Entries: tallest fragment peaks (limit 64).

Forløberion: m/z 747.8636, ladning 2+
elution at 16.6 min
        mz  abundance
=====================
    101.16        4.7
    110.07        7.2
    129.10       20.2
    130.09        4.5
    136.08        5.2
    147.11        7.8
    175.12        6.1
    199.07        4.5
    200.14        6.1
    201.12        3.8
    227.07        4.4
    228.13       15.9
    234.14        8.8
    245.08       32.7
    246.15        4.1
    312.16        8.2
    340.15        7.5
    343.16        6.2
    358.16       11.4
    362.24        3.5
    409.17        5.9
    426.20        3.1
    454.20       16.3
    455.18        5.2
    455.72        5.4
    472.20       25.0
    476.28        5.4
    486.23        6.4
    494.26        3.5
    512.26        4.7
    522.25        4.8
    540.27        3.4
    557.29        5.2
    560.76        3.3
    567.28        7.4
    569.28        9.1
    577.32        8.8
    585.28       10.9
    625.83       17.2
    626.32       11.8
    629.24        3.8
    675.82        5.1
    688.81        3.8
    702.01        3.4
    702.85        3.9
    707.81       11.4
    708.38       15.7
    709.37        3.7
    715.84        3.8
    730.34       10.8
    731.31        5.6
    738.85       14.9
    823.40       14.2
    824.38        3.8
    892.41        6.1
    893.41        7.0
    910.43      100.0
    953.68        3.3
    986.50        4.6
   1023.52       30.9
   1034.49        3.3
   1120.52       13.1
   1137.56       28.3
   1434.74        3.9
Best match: EDINISDMTNKSK (firm, 99%)
Calculated mass: 1493.7032 Da
Intensity explained: 76%
Bond coverage: 11 of 12
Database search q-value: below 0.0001
Organism: Acididesulfobacillus acetoxydans
Peaks accounted for: y1-H2O = 129.10; y1-NH3 = 130.09; y1 = 147.11; internal IN-CO = 200.14; internal IS = 201.12; b2-H2O = 227.07; internal IN = 228.13; y2 = 234.14; b2 = 245.08; b3-H2O = 340.15; internal DIN = 343.16; b3 = 358.16; y3 = 362.24; b4-H2O = 454.20; b4-NH3 = 455.18; y8(2+) = 455.72; b4 = 472.20; y4 = 476.28; y9(2+) = 512.26; a5 = 557.29; y10-NH3(2+) = 560.76; b5-H2O = 567.28; y10(2+) = 569.28; y5 = 577.32; b5 = 585.28; y11(2+) = 625.83; y6 = 708.38; precursor-H2O(2+) = 738.85; y7 = 823.40; y8-H2O = 892.41; y8-NH3 = 893.41; y8 = 910.43; y9 = 1023.52; y10-NH3 = 1120.52; y10 = 1137.56

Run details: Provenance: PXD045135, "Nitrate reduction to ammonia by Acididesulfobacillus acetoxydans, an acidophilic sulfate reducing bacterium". This sample is of Acididesulfobacillus acetoxydans origin. Sample details: strain: DSM 29876; material: cells; medium: anoxic basal medium with glycerol and yeast extract; time: mid-exponential phase; treatment: sulfate as electron acceptor (20 mM sulfate). The sample was digested using trypsin. MS/MS on Orbitrap Exploris 480, fragmentation by HCD.